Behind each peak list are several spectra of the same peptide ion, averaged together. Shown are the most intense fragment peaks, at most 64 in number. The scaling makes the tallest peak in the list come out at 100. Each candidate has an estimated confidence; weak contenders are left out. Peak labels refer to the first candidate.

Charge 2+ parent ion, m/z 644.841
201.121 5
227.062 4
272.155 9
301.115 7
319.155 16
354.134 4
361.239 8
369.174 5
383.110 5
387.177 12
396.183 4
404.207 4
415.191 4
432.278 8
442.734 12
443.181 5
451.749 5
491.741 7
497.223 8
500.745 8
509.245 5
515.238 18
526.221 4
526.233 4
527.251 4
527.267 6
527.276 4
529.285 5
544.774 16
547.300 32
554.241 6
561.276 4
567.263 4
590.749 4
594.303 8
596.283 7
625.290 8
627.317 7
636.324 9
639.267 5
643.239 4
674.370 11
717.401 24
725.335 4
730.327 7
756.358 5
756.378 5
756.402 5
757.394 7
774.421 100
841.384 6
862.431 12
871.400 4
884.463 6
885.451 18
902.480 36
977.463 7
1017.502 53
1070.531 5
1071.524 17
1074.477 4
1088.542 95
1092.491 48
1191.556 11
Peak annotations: 361.239 is y_3 +LTK, 432.278 is y_4 +A, 547.300 is y_5 +D, 717.401 is y_7 +AV, 774.421 is y_8 +G, 902.480 is y_9 +Q, 451.749 is y_9^2, 1017.502 is y_10 +D, 1088.542 is y_11 +A, 544.774 is y_11^2, 594.303 is y_12^2 +V, 201.121 is b_2 +TV, 272.155 is b_3 +A, 387.177 is b_4 +D, 515.238 is b_5 +Q, 529.285 is y_5-H2O, 756.402 is y_8-H2O, 757.394 is y_8-NH3, 884.463 is y_9-H2O, 885.451 is y_9-NH3, 442.734 is y_9-H2O^2, 500.745 is y_10-NH3^2, 1070.531 is y_11-H2O, 1071.524 is y_11-NH3, 369.174 is b_4-H2O, 497.223 is b_5-H2O, 554.241 is b_6-H2O, 625.290 is b_7-H2O, 725.335 is b_8-NH3, 636.324 is precursor-NH3^2, 301.115 is int. DQG
Possible peptides:
* TVADQGAVDALTK, 0.99

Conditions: Sample origin: Zea mays. Note that fragmentation was by CID.